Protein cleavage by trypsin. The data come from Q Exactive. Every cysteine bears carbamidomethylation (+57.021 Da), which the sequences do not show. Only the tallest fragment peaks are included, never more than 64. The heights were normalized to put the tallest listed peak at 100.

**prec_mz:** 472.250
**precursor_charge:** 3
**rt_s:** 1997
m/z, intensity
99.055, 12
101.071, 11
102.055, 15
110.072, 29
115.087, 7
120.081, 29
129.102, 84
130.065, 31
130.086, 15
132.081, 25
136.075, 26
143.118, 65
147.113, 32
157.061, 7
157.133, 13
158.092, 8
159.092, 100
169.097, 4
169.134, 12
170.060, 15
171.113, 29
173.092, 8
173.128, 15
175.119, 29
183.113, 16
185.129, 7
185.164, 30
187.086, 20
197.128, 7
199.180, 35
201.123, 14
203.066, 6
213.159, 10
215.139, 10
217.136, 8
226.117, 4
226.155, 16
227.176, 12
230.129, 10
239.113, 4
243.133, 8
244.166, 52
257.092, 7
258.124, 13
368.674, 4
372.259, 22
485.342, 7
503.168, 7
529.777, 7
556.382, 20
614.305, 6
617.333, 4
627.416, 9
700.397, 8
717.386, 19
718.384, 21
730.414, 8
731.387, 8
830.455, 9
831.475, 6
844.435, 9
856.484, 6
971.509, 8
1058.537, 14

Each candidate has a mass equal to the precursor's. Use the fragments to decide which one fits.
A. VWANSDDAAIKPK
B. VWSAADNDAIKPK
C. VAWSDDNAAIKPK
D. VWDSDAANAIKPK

C fits best. Ion matches (b and y): 8 for A, 6 for B, 11 for C and 5 for D.

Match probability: 99%
What each peak is:
159.092  imm W
129.102  y1-H2O
143.118  a2
244.166  y2
147.113  y1
171.113  b2
372.259  y3
556.382  y5
226.155  y2-H2O
130.086  y1-NH3
1058.537  y10
627.416  y6
971.509  y9
485.342  y4
529.777  y10²⁺
614.305  y11-NH3²⁺
856.484  y8